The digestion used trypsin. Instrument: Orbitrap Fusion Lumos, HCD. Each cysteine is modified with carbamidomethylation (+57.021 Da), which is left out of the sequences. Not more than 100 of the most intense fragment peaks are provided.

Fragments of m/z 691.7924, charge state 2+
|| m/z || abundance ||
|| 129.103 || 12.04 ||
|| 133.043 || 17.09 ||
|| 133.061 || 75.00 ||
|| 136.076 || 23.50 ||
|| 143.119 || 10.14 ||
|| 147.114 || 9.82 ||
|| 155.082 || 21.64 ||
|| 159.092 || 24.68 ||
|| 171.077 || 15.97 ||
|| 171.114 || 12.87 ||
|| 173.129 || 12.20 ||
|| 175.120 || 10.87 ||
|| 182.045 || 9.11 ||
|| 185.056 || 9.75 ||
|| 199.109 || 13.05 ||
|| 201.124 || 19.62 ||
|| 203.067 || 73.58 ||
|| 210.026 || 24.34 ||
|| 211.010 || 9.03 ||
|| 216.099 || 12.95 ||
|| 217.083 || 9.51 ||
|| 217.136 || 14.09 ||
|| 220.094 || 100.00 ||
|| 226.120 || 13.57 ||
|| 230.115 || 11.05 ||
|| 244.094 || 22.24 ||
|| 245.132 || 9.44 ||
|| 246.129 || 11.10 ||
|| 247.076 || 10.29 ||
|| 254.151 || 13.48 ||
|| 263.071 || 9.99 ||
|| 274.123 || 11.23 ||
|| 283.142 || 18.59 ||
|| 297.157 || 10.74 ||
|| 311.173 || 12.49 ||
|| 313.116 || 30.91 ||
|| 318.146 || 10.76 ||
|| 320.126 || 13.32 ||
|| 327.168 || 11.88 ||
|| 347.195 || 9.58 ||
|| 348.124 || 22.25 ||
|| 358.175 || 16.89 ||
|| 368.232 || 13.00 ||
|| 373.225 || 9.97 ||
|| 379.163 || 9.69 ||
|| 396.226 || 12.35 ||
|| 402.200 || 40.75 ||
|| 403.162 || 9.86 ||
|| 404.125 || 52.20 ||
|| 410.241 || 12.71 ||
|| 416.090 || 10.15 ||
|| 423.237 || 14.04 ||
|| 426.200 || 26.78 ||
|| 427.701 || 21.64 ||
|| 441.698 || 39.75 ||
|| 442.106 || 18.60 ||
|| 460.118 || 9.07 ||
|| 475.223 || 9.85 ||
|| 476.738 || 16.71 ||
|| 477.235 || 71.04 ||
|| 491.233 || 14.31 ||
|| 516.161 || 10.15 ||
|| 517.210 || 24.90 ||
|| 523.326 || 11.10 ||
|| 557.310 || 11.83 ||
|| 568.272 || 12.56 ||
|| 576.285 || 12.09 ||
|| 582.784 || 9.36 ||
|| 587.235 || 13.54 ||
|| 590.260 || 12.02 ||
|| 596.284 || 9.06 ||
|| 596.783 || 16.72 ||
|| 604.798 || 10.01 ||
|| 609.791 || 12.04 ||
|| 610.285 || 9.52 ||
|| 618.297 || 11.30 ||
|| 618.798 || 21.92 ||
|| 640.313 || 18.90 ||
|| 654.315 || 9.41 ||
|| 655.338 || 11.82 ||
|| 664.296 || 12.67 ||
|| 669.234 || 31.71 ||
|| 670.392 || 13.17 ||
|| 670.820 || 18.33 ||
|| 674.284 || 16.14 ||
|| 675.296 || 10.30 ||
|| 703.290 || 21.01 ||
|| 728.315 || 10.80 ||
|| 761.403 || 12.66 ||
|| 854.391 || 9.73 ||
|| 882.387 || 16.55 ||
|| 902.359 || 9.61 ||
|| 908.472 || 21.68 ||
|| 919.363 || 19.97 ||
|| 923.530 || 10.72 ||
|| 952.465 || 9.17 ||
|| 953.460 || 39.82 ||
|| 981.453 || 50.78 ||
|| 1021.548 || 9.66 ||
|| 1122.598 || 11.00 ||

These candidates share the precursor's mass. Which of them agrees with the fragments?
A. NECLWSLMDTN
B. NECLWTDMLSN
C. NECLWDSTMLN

B fits best. Matches among the b and y ions: 5 for A, 7 for B and 5 for C.

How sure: 99%
Assignments: imm(C(cam)) 133.043, y1 133.061, imm(W) 159.092, y2-17 203.067, a2 216.099, y2 220.094, b2 244.094, int(TDM) 348.124, int(WTD) 403.162, b3 404.125, b4 517.210, a5 675.296, b5 703.290, b7 919.363